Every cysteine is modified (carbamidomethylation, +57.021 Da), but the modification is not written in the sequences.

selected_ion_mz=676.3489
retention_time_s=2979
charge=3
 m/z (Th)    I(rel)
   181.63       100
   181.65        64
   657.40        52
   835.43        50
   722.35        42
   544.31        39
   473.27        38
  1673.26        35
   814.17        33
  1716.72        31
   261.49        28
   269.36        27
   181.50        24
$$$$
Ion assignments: 657.40 [y7], 835.43 [b10], 722.35 [b9], 544.31 [y6], 473.27 [y5]
Peptide call: GSHAGGALALQEFMIAPTGAK (good, 90%)
Formula: C89H143N25O27S; Theoretical neutral mass: 2026.0306 Da; Mass error: -2.8 ppm; Explained intensity: 39%; Order taken from the database: G1-A9, Q11-M14, P17-K21

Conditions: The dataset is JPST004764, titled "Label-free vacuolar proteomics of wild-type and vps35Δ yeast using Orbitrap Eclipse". Species sampled: Saccharomyces cerevisiae. Digested with trypsin. The measurements used Orbitrap Eclipse as the mass spectrometer and HCD for fragmentation.